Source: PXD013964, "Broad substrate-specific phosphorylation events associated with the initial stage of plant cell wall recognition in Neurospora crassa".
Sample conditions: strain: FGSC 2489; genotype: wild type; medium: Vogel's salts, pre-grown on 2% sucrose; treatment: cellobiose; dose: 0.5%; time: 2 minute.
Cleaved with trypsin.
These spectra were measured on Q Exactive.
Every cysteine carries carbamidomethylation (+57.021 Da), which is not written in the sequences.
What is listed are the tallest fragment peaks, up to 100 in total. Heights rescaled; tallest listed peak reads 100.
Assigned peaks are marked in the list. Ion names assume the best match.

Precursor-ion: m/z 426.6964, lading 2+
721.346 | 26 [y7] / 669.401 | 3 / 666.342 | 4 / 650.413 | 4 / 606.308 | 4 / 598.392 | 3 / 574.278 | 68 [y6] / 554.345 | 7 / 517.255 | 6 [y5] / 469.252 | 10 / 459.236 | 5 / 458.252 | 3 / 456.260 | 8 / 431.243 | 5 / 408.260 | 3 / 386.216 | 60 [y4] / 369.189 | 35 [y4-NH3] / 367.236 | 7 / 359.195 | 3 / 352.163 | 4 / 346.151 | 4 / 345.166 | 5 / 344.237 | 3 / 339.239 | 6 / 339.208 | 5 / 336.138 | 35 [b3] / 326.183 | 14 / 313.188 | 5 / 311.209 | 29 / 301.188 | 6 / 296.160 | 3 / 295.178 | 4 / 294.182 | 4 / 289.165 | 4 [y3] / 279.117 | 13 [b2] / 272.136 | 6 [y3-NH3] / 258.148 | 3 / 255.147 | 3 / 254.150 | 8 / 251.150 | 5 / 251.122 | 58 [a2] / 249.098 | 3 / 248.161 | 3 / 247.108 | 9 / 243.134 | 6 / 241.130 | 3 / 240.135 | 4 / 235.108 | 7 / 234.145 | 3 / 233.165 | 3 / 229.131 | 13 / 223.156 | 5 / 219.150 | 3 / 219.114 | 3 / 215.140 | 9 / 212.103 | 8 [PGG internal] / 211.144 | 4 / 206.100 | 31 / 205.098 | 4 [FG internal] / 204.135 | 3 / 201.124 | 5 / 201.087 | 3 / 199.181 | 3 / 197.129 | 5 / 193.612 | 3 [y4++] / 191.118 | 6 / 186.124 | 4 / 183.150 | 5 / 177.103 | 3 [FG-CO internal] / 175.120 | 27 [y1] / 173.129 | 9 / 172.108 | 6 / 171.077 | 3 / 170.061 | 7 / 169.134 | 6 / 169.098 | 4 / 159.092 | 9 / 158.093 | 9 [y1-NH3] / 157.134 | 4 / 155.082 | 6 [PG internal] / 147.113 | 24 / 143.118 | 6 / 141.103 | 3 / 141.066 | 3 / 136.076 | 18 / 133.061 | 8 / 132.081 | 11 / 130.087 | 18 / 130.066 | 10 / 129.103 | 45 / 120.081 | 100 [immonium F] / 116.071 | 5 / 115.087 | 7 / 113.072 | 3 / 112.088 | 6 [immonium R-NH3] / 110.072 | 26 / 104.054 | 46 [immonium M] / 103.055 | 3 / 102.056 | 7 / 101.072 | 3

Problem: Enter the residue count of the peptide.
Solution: 8 residues.

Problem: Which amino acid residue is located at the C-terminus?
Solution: R (arginine).

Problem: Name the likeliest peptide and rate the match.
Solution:
* MFGMPGGR: firm, 99%